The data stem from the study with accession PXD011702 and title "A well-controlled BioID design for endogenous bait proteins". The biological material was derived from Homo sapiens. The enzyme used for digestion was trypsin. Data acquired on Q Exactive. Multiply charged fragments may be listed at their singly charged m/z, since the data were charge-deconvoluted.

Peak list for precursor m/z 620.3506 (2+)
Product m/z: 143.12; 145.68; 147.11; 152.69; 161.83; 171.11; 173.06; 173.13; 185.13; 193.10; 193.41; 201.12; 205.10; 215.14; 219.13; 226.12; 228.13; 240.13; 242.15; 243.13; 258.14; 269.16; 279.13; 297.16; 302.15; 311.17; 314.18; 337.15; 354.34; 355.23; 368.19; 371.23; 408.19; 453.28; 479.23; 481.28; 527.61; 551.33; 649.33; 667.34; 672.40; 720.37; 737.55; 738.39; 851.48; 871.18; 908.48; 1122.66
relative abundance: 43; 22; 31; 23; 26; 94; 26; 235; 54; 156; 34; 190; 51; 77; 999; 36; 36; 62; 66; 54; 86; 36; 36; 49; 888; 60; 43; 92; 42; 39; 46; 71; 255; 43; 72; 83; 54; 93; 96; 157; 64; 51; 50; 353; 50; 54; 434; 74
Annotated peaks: y2 +SL at 219.13; b2 +LE at 243.13; b7 at 667.34; b8 +A at 738.39; b9 +I at 851.48; b10 +G at 908.48; y2-H2O at 201.12; y4-H2O at 371.23; b7-H2O at 649.33; b8-H2O at 720.37; a2 at 215.14; int(IG-CO) at 143.12; int(IG) at 171.11; int(AI) at 185.13; int(GPA) at 226.12; int(PAA) at 240.13; int(AIG) at 242.15; int(GLS) at 258.14; int(GPAA) at 297.16; int(PAAA) at 311.17; int(AIGL) at 355.23; int(PAAAIG) at 481.28
What it could be: {"LEQGPAAAIGLSL": "secure"}
PTMs: none
Elemental formula: C55H94N14O18
Precursor error: -0.3 ppm
Intensity explained: 55%
Cleavages seen: 6 of 12
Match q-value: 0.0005
Source protein: Bifunctional ligase/repressor BirA (birA, P06709)
Position in protein: 139-151
Organism: Escherichia coli